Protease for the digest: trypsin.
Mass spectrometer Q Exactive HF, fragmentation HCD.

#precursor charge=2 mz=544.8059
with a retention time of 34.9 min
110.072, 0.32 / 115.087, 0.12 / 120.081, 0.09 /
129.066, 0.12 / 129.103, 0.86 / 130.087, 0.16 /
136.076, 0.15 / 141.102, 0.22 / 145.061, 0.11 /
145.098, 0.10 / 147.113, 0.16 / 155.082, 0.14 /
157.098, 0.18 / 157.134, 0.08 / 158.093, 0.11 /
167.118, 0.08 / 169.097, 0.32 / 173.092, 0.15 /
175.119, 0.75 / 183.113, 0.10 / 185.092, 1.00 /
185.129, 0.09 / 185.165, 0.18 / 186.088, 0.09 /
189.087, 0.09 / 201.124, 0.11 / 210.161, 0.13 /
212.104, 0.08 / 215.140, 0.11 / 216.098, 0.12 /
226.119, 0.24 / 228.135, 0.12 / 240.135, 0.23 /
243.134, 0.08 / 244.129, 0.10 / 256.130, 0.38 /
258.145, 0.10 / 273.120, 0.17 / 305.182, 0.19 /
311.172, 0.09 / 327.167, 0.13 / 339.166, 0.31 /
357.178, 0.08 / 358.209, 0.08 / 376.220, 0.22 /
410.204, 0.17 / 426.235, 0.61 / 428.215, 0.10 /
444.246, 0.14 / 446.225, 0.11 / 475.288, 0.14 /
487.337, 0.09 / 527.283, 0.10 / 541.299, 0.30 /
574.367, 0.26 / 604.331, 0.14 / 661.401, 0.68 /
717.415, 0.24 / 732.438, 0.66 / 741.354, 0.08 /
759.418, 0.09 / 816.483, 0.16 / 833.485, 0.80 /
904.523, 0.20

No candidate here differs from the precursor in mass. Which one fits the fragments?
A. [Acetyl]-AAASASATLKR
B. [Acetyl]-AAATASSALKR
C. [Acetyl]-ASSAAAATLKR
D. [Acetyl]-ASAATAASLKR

[Acetyl]-AAATASSALKR, candidate B. b and y ion matches: 5 for A, 11 for B, 1 for C and 2 for D.

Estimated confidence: 0.99
Identified fragments:
b2: 185.09
y8: 833.49
y1: 175.12
y6: 661.40
y7: 732.44
b3: 256.13
b4-H2O: 339.17
y5: 574.37
internal AAT-H2O: 226.12
y9: 904.52
a2: 157.10
b5-H2O: 410.20
internal AT: 173.09
internal AT-H2O: 155.08
a3: 228.14
y1-NH3: 158.09
internal AT-CO: 145.10
b5: 428.22
internal AAT: 244.13
internal AL: 185.13
y4: 487.34
b4: 357.18
internal AL-CO: 157.13
y7-NH3²⁺: 358.21